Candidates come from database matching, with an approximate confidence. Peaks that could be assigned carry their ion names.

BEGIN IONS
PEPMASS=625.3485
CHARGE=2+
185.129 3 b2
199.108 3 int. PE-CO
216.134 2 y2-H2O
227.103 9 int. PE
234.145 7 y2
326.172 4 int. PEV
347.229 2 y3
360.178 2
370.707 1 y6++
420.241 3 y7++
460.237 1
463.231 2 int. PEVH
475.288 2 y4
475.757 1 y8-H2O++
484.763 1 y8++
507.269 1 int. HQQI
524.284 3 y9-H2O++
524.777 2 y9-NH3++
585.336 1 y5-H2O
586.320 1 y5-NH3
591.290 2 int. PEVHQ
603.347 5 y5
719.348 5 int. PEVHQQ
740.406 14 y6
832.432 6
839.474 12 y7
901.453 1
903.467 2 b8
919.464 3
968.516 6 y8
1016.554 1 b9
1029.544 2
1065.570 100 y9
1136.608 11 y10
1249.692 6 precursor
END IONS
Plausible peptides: {"LAPEVHQQISK": "99%"}
Mods: none | Taxon: Saccharomyces cerevisiae | Cleavage: one end was not made by the enzyme | Order not shown by the fragments: S10-K11

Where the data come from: Sample: Saccharomyces cerevisiae. Sample details: material: affinity pull-down eluate. The proteins had been digested by trypsin. Instrument for these spectra: Orbitrap Fusion Lumos. Processing: isotope clusters collapsed and converted to charge 1; other peaks left as measured.